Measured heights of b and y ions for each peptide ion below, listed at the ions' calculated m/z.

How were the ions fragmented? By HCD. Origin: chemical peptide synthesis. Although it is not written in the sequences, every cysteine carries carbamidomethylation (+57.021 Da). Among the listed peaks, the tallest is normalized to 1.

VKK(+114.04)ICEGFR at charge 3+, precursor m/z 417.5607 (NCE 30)
175.119 0.24 y1+
228.171 0.10 b2+
235.658 0.03 b3++
292.200 0.03 b4++
322.187 0.09 y2+
334.645 0.16 y5++
379.209 0.88 y3+
470.309 0.14 b3+
508.251 0.78 y4+
512.256 0.04 y7++
538.781 0.07 b8++
576.303 0.39 y8++
583.393 0.07 b4+
668.282 1.00 y5+
781.366 0.39 y6+
1023.504 0.05 y7+

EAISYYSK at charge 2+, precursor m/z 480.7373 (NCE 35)
147.113 0.22 y1+
201.087 0.19 b2+
234.145 0.79 y2+
397.208 0.64 y3+
560.271 0.30 y4+
647.304 1.00 y5+
760.388 0.17 y6+
831.425 0.04 y7+

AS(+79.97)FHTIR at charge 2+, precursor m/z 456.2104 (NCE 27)
175.119 0.23 y1+
263.658 0.82 y4++
288.203 0.16 y2+
337.193 0.16 y5++
389.251 1.00 y3+
420.692 0.02 y6++
526.310 0.99 y4+
673.378 0.10 y5+

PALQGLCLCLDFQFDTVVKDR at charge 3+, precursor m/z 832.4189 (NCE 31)
169.097 0.98 b2+
175.119 0.58 y1+
282.181 0.39 b3+
290.146 0.16 y2+
359.216 0.14 y6++
410.240 0.51 b4+
418.241 0.42 y3+
490.264 0.18 y8++
517.309 0.54 y4+
580.345 0.40 b6+
616.378 0.22 y5+
740.376 0.32 b7+
853.460 0.17 b8+
878.440 0.19 y14++
979.521 1.00 y8+
1013.491 0.19 b9+
1043.508 0.17 y17++
1107.579 0.39 y9+
1126.575 0.15 b10+
1241.602 0.33 b11+
1254.648 0.31 y10+
1369.675 0.29 y11+
1642.789 0.15 y13+

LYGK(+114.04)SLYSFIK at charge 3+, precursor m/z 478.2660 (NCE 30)
147.113 0.93 y1+
260.197 0.49 y2+
277.155 0.34 b2+
329.184 0.11 y5++
407.265 0.22 y3+
494.297 0.68 y4+
550.311 0.18 y8++
578.822 0.10 y9++
657.361 1.00 y5+
660.353 0.34 y10++
663.346 0.19 b5+
770.445 0.23 y6+
776.430 0.12 b6+
857.477 0.73 y7+